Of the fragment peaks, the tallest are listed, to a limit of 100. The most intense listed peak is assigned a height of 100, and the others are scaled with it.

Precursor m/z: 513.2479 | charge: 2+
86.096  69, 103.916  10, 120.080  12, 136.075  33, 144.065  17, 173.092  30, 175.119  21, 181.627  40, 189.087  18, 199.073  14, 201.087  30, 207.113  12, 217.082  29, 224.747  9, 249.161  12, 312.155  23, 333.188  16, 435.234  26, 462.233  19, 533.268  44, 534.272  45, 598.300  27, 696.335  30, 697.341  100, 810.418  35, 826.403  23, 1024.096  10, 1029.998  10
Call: DTLYAEASR
Probability correct: 99%
Competing matches: nothing close
Mods: none
Molecular formula: C43H68N12O17
Bond coverage: 6 of 8
Cleavage: one end was not made by the enzyme
Stretches of unproven order: D1-T2, A7-S8
Peaks accounted for: 86.096 imm(L/I), 533.268 y5, 136.075 imm(Y), 696.335 y6, 173.092 internal-AE-CO, 201.087 internal-AE, 217.082 b2, 312.155 b3-H2O, 175.119 y1, 462.233 y4, 189.087 a2, 333.188 y3, 199.073 b2-H2O

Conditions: Sampled organism(s): Arabidopsis thaliana. Enzyme: trypsin. Instrument and fragmentation method: Orbitrap Fusion, HCD.